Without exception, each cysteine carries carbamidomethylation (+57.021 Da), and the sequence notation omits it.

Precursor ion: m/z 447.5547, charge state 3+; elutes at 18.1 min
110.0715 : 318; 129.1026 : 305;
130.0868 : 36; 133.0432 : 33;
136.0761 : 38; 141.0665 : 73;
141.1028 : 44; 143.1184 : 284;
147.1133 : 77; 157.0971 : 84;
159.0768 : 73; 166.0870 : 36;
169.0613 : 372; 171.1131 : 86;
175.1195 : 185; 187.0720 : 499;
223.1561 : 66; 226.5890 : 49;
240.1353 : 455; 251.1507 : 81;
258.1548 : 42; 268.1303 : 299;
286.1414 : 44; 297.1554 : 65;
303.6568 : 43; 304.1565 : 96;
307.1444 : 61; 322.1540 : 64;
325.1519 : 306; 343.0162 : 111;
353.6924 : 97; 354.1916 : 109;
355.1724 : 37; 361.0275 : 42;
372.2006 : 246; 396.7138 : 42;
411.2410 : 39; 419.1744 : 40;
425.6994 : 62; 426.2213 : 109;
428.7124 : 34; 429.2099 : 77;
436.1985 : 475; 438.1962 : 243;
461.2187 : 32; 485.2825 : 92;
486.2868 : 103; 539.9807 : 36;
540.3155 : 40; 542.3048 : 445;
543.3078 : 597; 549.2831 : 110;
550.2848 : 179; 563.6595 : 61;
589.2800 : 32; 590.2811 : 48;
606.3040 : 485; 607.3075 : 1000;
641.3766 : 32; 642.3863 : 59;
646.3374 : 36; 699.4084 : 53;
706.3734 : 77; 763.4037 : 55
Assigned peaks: 147.1133 = y1 +K, 307.1444 = y2 +C, 251.1507 = b2 +HL, 425.6994 = b7++, 461.2187 = b8++ +A, 129.1026 = y1-H2O, 130.0868 = y1-NH3, 223.1561 = a2, 426.2213 = p-CH4SO+++, 110.0715 = H immonium, 133.0432 = C(cam) immonium
Leading candidate: HLLSM(ox)HDAICK, 0.45; or other, 0.55

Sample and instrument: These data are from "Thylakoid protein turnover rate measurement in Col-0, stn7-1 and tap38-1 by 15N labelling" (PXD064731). Source species: Arabidopsis thaliana. Recorded for this sample: strain: Col-0; genotype: wild type; treatment: 15N metabolic labelling. Protease: trypsin. Mass spectrometer Orbitrap Exploris 240, fragmentation HCD.